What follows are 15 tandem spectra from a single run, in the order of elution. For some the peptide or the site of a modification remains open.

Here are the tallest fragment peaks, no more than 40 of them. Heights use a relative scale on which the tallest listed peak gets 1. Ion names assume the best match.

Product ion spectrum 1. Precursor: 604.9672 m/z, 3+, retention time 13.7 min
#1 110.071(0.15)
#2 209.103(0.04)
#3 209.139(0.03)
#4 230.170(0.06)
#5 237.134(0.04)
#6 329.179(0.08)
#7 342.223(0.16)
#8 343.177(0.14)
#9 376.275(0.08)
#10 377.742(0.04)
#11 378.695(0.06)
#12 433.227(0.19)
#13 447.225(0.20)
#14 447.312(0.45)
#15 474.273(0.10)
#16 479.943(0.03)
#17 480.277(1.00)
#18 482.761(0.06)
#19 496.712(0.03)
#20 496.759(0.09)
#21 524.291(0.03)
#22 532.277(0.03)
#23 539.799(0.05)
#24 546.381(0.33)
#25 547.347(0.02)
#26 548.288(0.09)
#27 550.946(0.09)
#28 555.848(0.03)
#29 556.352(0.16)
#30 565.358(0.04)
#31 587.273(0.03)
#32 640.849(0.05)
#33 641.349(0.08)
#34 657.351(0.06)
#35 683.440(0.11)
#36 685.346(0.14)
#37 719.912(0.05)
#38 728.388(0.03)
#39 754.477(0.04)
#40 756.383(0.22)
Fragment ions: y1 +K[TMT6plex] 376.28, y2 +A 447.31, y3 +V 546.38, y4 +H 683.44, y4++ 342.22, y5 +A 754.48, y5++ 377.74, immonium H 110.07, intact tag 230.17
Leading candidate: [TMT6plex]-GRS[Phospho]SS[Phospho]GHAHVAK[TMT6plex] picked at isotope +1 (0.20); alternatively [TMT6plex]-GRSS[Phospho]S[Phospho]GHAHVAK[TMT6plex] picked at isotope +1 (0.15); alternatively [TMT6plex]-GRS[Phospho]S[Phospho]SGHAHVAK[TMT6plex] picked at isotope +1 (0.10); alternatively other (0.55)

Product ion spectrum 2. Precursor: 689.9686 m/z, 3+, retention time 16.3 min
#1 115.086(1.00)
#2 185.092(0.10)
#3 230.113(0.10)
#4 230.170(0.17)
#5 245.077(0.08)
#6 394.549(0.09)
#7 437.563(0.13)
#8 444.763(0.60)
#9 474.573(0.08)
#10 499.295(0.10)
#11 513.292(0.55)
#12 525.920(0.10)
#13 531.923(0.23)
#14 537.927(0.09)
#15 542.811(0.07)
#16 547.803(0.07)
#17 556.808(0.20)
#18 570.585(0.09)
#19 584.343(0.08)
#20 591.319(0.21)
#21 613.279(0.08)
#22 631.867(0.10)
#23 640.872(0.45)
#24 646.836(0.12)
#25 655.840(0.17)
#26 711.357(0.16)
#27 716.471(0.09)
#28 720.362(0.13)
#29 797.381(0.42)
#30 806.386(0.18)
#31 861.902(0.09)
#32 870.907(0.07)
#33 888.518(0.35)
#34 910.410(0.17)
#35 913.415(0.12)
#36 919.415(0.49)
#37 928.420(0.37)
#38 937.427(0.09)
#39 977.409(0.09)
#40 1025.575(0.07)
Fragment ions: b2 +[TMT6plex]-K[TMT6plex]E 716.47, b4 +GD 888.52, b4++ 444.76, b5 +H 1025.58, b5++ 513.29, b6++ +S 556.81, b6-H2O++ 547.80, b7-H3PO4++ 591.32, int(DE) 245.08, intact tag 230.17
Leading candidate: [TMT6plex]-K[TMT6plex]EGDHSS[Phospho]QEGDEDP (0.85); alternatively [TMT6plex]-K[TMT6plex]EGDHS[Phospho]SQEGDEDP (0.15)
Mods: a TMT 6/10/11-plex tag on the N-terminus, a TMT 6/10/11-plex tag on K1 and phosphorylation on S7
Elemental formula: C75[13C]8H129N20[15N]2O37P
Mass error: +0.2 ppm
Bond coverage: 4 of 13
Protein match: Histidine-rich calcium-binding protein (Hrc, Q9WVE4)
Termini: one end was not made by the enzyme

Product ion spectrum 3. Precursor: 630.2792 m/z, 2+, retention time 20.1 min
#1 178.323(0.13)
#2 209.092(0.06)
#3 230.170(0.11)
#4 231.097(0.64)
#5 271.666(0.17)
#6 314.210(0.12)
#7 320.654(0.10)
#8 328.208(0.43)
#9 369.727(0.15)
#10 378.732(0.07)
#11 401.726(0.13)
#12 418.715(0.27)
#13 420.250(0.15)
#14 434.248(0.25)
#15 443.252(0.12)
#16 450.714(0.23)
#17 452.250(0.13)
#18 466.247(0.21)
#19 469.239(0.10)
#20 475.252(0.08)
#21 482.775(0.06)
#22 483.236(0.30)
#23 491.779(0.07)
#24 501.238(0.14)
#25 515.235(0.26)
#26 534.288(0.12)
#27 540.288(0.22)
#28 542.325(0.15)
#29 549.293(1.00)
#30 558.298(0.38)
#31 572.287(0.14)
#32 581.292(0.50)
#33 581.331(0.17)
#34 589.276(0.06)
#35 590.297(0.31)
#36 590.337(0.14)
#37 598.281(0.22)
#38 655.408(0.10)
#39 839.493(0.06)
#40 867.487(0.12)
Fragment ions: y2 +PD 231.10, b5++ 450.71, b6++ +E 515.24, b3-H3PO4 542.33, b4-H3PO4 655.41, b4-H3PO4++ 328.21, b5-H3PO4++ 401.73, b6-H3PO4++ 466.25, p-H3PO4++ 581.29, p-CH4SO++ 598.28, intact tag 230.17
Leading candidate: [TMT6plex]-RSS[Phospho]LM[Oxidation]EPD (0.50); alternatively [TMT6plex]-RS[Phospho]SLM[Oxidation]EPD (0.45)
Protein match: Smoothelin (Smtn, A0AAQ4VMU7)

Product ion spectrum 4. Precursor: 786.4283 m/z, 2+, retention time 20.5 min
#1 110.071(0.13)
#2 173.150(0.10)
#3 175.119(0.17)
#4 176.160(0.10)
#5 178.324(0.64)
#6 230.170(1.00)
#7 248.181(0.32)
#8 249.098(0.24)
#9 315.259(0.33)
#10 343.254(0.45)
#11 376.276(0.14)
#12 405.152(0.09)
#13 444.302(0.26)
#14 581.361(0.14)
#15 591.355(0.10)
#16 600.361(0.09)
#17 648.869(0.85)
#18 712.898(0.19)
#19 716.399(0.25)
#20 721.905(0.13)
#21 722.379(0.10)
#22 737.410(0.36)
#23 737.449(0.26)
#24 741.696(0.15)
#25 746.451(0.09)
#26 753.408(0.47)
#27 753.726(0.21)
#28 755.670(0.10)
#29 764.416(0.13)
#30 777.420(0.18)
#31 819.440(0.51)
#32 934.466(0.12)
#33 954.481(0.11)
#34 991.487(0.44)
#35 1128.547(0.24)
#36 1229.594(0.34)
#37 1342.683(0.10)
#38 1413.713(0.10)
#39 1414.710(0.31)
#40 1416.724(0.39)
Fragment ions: y5 819.44, y6 +D 934.47, y7 +G 991.49, y8 +H 1128.55, y9 +T 1229.59, b1 +[TMT6plex]-I 343.25, b2 +T 444.30, b3 +H 581.36, b5 +GD 753.41, b7++ +AK[TMT6plex] 591.36, b8++ +D 648.87, b9++ +Q 712.90, a1 315.26, p-H2O++ 777.42, immonium H 110.07, intact tag 230.17
Leading candidate: [TMT6plex]-ITHGDAK[TMT6plex]DQE (0.99)
Mods: a TMT 6/10/11-plex tag on the N-terminus and a TMT 6/10/11-plex tag on K7
Elemental formula: C61[13C]8H112N16[15N]2O23
Mass error: +4.0 ppm
Bond coverage: 8 of 9
Termini: one end was not made by the enzyme

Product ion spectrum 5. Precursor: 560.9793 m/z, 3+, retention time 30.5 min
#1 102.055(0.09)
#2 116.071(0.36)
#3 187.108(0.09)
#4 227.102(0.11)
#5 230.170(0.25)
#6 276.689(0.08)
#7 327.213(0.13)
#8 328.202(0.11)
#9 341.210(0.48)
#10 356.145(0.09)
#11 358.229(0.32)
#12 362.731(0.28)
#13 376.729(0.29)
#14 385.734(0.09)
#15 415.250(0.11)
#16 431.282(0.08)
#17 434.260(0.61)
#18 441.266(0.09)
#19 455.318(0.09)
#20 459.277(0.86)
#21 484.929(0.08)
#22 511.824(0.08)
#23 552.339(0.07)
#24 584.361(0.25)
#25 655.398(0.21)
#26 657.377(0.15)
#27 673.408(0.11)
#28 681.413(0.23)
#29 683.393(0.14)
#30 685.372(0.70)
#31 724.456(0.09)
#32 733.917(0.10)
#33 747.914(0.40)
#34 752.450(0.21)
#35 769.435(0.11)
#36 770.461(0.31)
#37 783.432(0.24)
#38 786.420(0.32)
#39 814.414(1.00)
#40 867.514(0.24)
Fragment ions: y1 +P 116.07, y2 +A 187.11, y4 +K[TMT6plex]E 673.41, y5 +P 770.46, y5++ 385.73, y6 +P 867.51, y6++ 434.26, b1 +[TMT6plex]-Q 358.23, b2 +T 459.28, b4 +PE 685.37, b5 +E 814.41, b8++ +PPK[TMT6plex] 683.39, b9++ +E 747.91, b10++ +A 783.43, y4-H2O 655.40, y4-H2O++ 328.20, y5-H2O 752.45, y5-H2O++ 376.73, b2-H2O 441.27, a2 431.28, a4 657.38, a5 786.42, int(PE) 227.10, int(PEE) 356.15, int(PK[TMT6plex]) 455.32, int(PK[TMT6plex]E) 584.36, int(EPPK[TMT6plex]) 681.41, immonium E 102.06, intact tag 230.17
Leading candidate: [TMT6plex]-QTPEEPPK[TMT6plex]EAP (0.99)
Mods: a TMT 6/10/11-plex tag on the N-terminus and a TMT 6/10/11-plex tag on K8
Elemental formula: C69[13C]8H123N15[15N]2O24
Mass error: +1.5 ppm
Bond coverage: 9 of 10
Protein match: Myosin-binding protein C, fast-type (Mybpc2, Q5XKE0)
Termini: one end was not made by the enzyme

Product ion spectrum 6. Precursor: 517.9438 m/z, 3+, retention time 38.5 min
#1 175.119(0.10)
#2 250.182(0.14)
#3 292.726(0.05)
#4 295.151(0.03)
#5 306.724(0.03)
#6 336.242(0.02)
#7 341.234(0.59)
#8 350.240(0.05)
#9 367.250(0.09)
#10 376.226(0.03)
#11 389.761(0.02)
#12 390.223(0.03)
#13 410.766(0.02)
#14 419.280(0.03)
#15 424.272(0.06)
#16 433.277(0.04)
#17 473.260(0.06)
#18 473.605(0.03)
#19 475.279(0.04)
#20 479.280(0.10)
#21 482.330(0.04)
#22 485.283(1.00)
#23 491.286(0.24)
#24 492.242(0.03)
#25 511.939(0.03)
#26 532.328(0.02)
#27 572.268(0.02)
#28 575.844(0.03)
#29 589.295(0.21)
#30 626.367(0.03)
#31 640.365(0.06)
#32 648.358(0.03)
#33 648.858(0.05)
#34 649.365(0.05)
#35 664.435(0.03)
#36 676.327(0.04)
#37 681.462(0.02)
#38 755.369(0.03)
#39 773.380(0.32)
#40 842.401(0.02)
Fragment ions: y1 +R 175.12, b2++ +[TMT6plex]-LR 250.18, b3++ +L 306.72, b4++ +S[Phospho] 390.22, y7-NH3 755.37, b2-NH3 482.33, b4-H3PO4 681.46, b4-H3PO4++ 341.23, b5-H3PO4++ 389.76, b6-H3PO4++ 433.28, b6-H2O++ 473.26, b8-H3PO4++ 532.33, b9-H3PO4++ 575.84, p-NH3+++ 511.94
Leading candidate: [TMT6plex]-LRLS[Phospho]PSPTSQR picked at isotope +1 (0.55); alternatively [TMT6plex]-LRLSPSPTS[Phospho]Q[Deamidated]R (0.05); alternatively other (0.40)

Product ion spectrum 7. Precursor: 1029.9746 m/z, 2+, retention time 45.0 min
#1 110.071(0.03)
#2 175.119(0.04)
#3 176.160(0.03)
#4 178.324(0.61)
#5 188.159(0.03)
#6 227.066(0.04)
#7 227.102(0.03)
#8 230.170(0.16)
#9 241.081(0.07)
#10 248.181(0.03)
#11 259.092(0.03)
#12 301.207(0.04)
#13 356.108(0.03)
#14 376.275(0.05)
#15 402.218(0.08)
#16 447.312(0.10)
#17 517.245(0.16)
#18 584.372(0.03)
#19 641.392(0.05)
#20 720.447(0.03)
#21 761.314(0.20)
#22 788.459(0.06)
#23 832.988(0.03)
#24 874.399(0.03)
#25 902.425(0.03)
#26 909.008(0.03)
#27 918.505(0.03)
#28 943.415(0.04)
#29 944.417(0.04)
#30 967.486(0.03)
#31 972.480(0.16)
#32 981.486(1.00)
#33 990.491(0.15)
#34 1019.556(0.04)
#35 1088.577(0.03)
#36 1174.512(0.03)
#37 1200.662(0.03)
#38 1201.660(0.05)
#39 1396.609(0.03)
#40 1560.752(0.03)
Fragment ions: y2 +K[TMT6plex]A 447.31, y3 +H 584.37, y4 +G 641.39, y5 +F 788.46, b2 +[TMT6plex]-GD 402.22, b3 +D 517.25, b5 +ED 761.31, b6 +I 874.40, y9-H3PO4 1200.66, b7-H3PO4 943.42, immonium H 110.07, intact tag 230.17, b7-H3PO4 isotope 944.42
Leading candidate: [TMT6plex]-GDDEDIS[Phospho]TEFGHK[TMT6plex]A (0.70); alternatively [TMT6plex]-GDDEDIST[Phospho]EFGHK[TMT6plex]A (0.25)
Protein match: Histidine-rich calcium-binding protein (Hrc, Q9WVE4)

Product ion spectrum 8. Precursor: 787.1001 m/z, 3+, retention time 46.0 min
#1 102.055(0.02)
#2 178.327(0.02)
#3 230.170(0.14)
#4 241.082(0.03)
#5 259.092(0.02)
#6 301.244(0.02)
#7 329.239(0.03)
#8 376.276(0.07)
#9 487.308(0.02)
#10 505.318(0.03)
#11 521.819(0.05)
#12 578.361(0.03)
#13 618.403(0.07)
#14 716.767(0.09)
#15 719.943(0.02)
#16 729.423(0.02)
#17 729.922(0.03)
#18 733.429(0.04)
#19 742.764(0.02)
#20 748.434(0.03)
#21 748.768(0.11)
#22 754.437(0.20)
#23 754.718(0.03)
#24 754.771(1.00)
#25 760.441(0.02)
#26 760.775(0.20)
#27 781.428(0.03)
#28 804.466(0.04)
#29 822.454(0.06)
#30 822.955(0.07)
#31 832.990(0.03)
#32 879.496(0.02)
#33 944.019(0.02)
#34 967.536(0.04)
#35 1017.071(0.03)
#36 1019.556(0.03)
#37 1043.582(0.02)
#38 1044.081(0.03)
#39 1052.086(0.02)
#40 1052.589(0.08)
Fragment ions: y1 +K[TMT6plex] 376.28, y2 +Q[Deamidated] 505.32, y3 +L 618.40, y4 +D 733.43, y5 +A 804.47, y7 +SQ 1019.56, b1 +[TMT6plex]-V 329.24, b5++ 487.31, b6-H2O++ 521.82, b7-H2O++ 578.36, b10-H3PO4++ 729.42, b12-H3PO4++ 822.45, a1 301.24, p-H3PO4+++ 754.44, immonium E 102.06, intact tag 230.17, b10-H3PO4++ isotope 729.92, b12-H3PO4++ isotope 822.96
Leading candidate: [TMT6plex]-VSEK[TMT6plex]ASLS[Phospho]SQADLQ[Deamidated]K[TMT6plex] (0.85); alternatively other (0.15)
Mods: a TMT 6/10/11-plex tag on the N-terminus, a TMT 6/10/11-plex tag on K4, phosphorylation on S8, deamidation on Q14 and a TMT 6/10/11-plex tag on K15
Elemental formula: C90[13C]12H175N21[15N]3O36P
Mass error: +5.6 ppm
Bond coverage: 8 of 14
Protein match: Protein cordon-bleu (Cobl, Q5NBX1)

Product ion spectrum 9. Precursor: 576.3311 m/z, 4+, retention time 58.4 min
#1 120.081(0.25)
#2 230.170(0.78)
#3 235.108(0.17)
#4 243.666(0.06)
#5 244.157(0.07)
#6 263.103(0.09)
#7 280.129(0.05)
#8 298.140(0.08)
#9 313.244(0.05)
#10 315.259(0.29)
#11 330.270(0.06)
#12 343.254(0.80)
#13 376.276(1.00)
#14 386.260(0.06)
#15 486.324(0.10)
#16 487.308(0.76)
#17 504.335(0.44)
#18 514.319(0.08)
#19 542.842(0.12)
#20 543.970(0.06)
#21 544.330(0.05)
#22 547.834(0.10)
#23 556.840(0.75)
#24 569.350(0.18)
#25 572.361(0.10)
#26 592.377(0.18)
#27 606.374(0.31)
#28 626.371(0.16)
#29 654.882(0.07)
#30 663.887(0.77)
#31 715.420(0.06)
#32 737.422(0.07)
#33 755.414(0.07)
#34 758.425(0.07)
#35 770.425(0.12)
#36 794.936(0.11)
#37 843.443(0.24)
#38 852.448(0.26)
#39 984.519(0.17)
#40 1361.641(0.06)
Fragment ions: no ion series assigned
Leading candidate: not identified

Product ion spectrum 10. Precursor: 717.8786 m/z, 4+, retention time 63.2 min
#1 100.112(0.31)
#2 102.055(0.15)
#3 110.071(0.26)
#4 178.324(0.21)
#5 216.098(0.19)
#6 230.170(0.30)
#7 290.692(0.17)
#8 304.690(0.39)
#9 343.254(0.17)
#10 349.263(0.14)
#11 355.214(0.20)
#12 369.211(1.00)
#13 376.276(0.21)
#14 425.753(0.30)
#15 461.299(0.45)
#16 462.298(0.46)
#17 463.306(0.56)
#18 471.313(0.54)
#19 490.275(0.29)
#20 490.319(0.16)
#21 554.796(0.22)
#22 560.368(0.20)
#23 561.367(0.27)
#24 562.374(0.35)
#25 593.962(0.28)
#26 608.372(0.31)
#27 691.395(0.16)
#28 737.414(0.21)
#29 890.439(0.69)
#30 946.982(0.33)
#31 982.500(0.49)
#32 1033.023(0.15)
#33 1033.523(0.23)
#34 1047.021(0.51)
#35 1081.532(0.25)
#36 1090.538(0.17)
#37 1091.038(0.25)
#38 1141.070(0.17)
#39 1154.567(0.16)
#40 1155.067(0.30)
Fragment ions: y1 +K[TMT6plex] 376.28, y2 +N 490.32, b1 +[TMT6plex]-I 343.25, b2 +Q 471.31, b3 +H 608.37, b3++ 304.69, b4 +E 737.41, b4++ 369.21, b5++ +L 425.75, b6++ +E 490.28, b7++ +E 554.80, b13++ 890.44, b13+++ 593.96, b14++ +I 946.98, b15++ +A 982.50, b16++ +E 1047.02, b17++ +S 1090.54, b18++ +Q 1154.57, b17-H2O++ 1081.53, int(SQ) 216.10, immonium E 102.06, immonium H 110.07, intact tag 230.17, b17++ isotope 1091.04, b18++ isotope 1155.07
Leading candidate: [TMT6plex]-IQHELEEAEERADIAESQANK[TMT6plex] (0.75); alternatively other (0.25)

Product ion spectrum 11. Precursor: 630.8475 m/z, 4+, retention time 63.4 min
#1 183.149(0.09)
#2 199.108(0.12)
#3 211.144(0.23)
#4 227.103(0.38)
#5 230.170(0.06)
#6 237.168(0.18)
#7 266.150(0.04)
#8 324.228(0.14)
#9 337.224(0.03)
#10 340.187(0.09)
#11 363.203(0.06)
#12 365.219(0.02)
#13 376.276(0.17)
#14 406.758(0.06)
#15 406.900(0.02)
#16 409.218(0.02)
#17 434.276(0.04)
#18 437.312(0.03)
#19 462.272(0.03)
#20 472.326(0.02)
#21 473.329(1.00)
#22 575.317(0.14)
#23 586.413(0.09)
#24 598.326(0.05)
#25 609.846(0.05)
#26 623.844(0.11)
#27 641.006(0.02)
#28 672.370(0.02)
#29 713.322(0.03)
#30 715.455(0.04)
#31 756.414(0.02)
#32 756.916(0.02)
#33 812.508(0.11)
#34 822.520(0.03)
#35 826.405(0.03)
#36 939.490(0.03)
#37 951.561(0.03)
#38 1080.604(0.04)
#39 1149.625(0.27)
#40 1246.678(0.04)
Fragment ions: y1 +K[TMT6plex] 376.28, y2 +P 473.33, y2++ 237.17, y3 +L 586.41, y4 +E 715.46, y5 +P 812.51, y5++ 406.76, int(IP-CO) 183.15, int(PE-CO) 199.11, int(IP) 211.14, int(PE) 227.10, int(IPE) 340.19, intact tag 230.17
Leading candidate: [TMT6plex]-EPK[TMT6plex]EAGALDS[Phospho]GIPELPK[TMT6plex] picked at isotope +2 (0.90)
Mods: a TMT 6/10/11-plex tag on the N-terminus, a TMT 6/10/11-plex tag on K3, phosphorylation on S10 and a TMT 6/10/11-plex tag on K17
Elemental formula: C101[13C]12H188N22[15N]3O36P
Bond coverage: 5 of 16
Protein match: Nestin (Nes, Q6P5H2)

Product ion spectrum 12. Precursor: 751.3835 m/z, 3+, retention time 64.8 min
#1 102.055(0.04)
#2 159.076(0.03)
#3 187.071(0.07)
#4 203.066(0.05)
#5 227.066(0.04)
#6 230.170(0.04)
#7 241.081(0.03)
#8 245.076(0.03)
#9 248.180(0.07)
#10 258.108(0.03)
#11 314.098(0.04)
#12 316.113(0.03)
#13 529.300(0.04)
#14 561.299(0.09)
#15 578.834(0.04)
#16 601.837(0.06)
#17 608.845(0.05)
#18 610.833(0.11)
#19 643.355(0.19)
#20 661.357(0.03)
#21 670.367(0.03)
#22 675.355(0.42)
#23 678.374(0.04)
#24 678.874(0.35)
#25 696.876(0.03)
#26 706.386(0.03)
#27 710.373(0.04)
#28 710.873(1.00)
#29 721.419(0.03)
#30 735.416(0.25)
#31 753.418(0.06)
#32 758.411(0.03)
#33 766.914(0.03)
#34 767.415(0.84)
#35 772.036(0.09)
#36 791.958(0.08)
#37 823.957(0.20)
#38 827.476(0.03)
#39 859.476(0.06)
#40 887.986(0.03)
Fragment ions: b5++ 561.30, b6++ +V 610.83, b7++ +E 675.36, b8++ +A 710.87, b9++ +L 767.42, b10++ +L 823.96, b11++ +A 859.48, b12++ +G 887.99, y2-H2O 203.07, b9-H2O++ 758.41, int(ED-H2O) 227.07, int(ED) 245.08, int(QE) 258.11, immonium E 102.06, intact tag 230.17
Leading candidate: [TMT6plex]-M[Oxidation]K[TMT6plex]EEEVEALLAGQEDS (0.99)
Mods: a TMT 6/10/11-plex tag on the N-terminus, oxidation on M1 and a TMT 6/10/11-plex tag on K2
Elemental formula: C89[13C]8H160N20[15N]2O36S
Mass error: -0.4 ppm
Bond coverage: 8 of 15
Protein match: Myosin light chain 1/3, skeletal muscle isoform (Myl1, P05977)
Termini: one end was not made by the enzyme

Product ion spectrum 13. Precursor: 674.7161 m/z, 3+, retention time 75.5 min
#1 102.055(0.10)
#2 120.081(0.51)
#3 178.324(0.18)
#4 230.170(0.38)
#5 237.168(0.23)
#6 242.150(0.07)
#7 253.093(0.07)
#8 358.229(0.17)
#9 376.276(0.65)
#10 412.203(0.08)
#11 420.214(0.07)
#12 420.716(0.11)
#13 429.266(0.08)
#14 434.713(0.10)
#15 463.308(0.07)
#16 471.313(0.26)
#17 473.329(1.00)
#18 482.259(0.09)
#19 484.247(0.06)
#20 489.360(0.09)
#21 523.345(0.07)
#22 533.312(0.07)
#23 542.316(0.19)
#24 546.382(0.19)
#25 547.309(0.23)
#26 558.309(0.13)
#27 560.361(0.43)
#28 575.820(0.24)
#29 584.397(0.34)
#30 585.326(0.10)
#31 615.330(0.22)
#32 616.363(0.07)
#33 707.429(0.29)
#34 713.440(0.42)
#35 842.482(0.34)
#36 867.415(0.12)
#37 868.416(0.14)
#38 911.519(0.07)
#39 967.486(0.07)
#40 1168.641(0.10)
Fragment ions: y1 +K[TMT6plex] 376.28, y2 +P 473.33, y2++ 237.17, y3 +S 560.36, y4 +F 707.43, y6 +GF 911.52, b1 +[TMT6plex]-Q 358.23, b2 +I 471.31, b3 +I 584.40, b4 +E 713.44, b9 1168.64, immonium E 102.06, immonium F 120.08, intact tag 230.17
Leading candidate: [TMT6plex]-QIIEQ[Ammonia-loss]LSSGFFSPK[TMT6plex] (0.70); alternatively other (0.30)

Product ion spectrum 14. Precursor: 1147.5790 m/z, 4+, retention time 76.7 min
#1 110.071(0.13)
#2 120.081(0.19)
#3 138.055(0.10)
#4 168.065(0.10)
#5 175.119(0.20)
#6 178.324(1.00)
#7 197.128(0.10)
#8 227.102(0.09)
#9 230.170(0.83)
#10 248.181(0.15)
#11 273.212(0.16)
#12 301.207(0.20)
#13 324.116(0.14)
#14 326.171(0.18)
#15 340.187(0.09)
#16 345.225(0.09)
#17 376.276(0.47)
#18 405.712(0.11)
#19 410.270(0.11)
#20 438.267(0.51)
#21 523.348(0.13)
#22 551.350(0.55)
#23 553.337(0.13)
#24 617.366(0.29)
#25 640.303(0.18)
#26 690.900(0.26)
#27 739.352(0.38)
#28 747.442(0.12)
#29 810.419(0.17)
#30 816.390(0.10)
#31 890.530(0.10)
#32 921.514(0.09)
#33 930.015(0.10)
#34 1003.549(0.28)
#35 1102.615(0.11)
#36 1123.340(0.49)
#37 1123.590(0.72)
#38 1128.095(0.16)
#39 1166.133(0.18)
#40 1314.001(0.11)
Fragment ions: y1 +R 175.12, y2 +C[Methylthio] 324.12, y4 +K[TMT6plex]E 810.42, y4++ 405.71, y8++ 640.30, y10++ +PT 739.35, b1 +[TMT6plex]-A 301.21, b2 +H 438.27, b3 +L 551.35, b6 +PEL 890.53, b15++ 930.02, b16++ +F 1003.55, b19++ +PVE 1166.13, y12-H2O++ 816.39, a1 273.21, a2 410.27, int(PV) 197.13, int(PE) 227.10, int(PVE) 326.17, int(LPE) 340.19, immonium H 110.07, immonium F 120.08, intact tag 230.17
Leading candidate: [TMT6plex]-AHLPELPSADRELLSFPVEIQIT[Phospho]AATPTPEQN[Deamidated]K[TMT6plex]EC[Methylthio]R picked at isotope +1 (0.90)
Mods: a TMT 6/10/11-plex tag on the N-terminus, phosphorylation on T23, deamidation on N32, a TMT 6/10/11-plex tag on K33 and methylthio (MMTS) blocking on C35
Elemental formula: C192[13C]8H324N49[15N]2O65PS2
Bond coverage: 12 of 35
Protein match: Isoform 3 of Titin (Ttn, A2ASS6-3)

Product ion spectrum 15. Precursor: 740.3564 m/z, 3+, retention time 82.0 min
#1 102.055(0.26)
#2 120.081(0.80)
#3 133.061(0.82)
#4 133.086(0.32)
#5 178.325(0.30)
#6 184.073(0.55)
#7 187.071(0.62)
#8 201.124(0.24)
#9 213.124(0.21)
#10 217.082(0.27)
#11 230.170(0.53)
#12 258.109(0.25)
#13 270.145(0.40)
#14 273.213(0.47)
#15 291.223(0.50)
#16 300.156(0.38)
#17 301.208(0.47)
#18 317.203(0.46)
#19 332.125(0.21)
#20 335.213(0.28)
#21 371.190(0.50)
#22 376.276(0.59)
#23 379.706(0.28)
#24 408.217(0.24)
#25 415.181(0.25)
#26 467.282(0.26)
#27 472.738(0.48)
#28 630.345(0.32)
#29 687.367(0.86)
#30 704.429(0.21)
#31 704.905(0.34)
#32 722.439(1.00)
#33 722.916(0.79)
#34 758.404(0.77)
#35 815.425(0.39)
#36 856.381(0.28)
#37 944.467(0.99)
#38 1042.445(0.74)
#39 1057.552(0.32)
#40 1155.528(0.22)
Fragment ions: y1 +N 133.06, b1 +[TMT6plex]-A 301.21, b6 856.38, b8 +GE 1042.45, b9 +L 1155.53, b3-H3PO4 467.28, b4-H3PO4 630.35, b5-H3PO4 687.37, b6-H3PO4 758.40, b7-H3PO4 815.43, b8-H3PO4 944.47, b9-H3PO4 1057.55, a1 273.21, int(GE) 187.07, int(SL) 201.12, int(AGE) 258.11, int(GEL) 300.16, int(AGEL) 371.19, immonium E 102.06, immonium F 120.08, intact tag 230.17
Leading candidate: [TMT6plex]-APS[Phospho]YGAGELLDFSLADAVN (0.98)
Mods: a TMT 6/10/11-plex tag on the N-terminus and phosphorylation on S3
Elemental formula: C93[13C]4H149N21[15N]O35P
Mass error: +3.4 ppm
Bond coverage: 5 of 18
Protein match: Desmin (Des, P31001)
Termini: one end was not made by the enzyme

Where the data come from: The sample under study is from Mus musculus. Sample conditions: strain: C57BL/6J; material: quadriceps muscle; extract: TiO2 phosphopeptide enrichment (acetyl-lysine flow-through); sex: male; mixed groups: young, aged, aged + Corylin, pooled reference. Peptides were produced with trypsin as the protease. Recorded on Orbitrap Fusion Lumos.